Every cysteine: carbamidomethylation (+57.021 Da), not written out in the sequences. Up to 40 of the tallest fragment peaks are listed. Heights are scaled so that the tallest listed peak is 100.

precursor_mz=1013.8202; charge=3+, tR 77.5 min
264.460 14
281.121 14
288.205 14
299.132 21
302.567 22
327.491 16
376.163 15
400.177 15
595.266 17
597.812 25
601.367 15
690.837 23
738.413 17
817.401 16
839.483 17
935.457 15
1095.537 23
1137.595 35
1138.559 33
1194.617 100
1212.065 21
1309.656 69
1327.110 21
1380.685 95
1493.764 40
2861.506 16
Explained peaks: y2+ at 288.205 | b4-H2O+ at 299.132 | FNN internal at 376.163 | y11++ at 597.812 | y5+ at 601.367 | y13++ at 690.837 | y6+ at 738.413 | y7+ at 839.483 | y10+ at 1137.595 | y11+ at 1194.617 | y12+ at 1309.656 | y13+ at 1380.685 | y14+ at 1493.764
Best candidate: ASASATEFSTAFNNFIADGPNSTHAEIIR (good, 90%)
Modifications: none
Molecular formula: C132H199N37O46
Error: +0.6 ppm
Intensity explained: 67%
Backbone bonds with an ion: 9 of 28
Protein match: Cytoskeleton assembly control protein Sla2 (ASPBRDRAFT_61705, A0A1L9V320)
Residues: 679-707
Organism: Aspergillus brasiliensis
Observed mass: 3038.439 Da
Residues the ladder does not order: A1-F15, P20-S22, A25-I27, I28-R29

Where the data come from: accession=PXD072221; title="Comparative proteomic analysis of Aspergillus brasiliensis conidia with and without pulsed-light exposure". organism=Aspergillus brasiliensis CBS 101740. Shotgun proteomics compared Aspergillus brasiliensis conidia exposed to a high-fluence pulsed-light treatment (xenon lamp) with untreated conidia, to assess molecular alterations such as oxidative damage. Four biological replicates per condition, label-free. Sample conditions: strain: CBS 101740; material: conidia; treatment: untreated control; dose: 0 J/cm2. Digested with trypsin. Acquisition was done on Q Exactive HF.